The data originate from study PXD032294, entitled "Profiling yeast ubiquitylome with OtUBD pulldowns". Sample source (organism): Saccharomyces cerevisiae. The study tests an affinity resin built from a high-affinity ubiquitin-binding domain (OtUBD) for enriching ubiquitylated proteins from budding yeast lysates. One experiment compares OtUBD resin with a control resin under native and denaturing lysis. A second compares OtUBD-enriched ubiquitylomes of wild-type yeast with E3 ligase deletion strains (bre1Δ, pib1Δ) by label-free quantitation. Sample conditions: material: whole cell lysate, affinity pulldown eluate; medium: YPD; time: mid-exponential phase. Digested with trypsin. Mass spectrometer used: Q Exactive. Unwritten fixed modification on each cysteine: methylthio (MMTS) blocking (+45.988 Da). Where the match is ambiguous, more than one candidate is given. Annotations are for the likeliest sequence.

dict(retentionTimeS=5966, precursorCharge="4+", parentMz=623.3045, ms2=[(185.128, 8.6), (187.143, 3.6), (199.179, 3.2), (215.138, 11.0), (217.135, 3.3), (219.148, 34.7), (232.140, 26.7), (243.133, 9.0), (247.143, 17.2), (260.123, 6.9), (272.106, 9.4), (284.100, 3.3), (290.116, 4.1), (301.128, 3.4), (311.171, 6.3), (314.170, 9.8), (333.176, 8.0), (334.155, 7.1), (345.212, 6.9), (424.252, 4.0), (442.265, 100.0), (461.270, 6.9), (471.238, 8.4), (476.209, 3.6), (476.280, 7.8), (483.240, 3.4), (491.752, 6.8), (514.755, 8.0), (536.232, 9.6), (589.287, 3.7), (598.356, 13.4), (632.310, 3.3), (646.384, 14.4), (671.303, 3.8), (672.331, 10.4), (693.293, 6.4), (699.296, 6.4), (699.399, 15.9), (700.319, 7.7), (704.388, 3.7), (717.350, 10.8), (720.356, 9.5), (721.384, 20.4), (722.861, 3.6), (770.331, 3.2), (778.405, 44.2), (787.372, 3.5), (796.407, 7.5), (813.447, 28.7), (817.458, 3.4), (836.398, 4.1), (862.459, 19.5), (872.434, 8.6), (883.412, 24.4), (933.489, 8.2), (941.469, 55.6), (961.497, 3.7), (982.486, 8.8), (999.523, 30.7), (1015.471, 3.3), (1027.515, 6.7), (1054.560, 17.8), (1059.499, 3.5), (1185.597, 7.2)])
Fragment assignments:
ion	m/z
y3	333.176
y4	461.270
y6	721.384
y7	778.405
y8	941.469
y8 2+	471.238
y9	1054.560
y10	1185.597
y12 2+	672.331
y13 2+	722.861
b2	185.128
b4	476.280
b6	720.356
b7	883.412
b17 2+	1015.471
internal-TGT	260.123
internal-GTM-H2O	272.106
internal-GTM	290.116
internal-YKED	536.232
Top hit: IAYKEDYYTGTMIYGPYKGEK
Assignment confidence: very strong
Alternatives: nothing close
PTMs: none
Molecular formula: C116H168N24O35S
Backbone bonds with an ion: 13 of 20
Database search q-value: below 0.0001
Source protein: Leucine--tRNA ligase, cytoplasmic (CDC60, P26637)
Residues: 482-502
Likely also present: VFWNTGVPPTK [z=2] - b2 247.143, y3 345.212, y4 442.265, y6 598.356, y7 699.399, y8 813.447, y9 999.523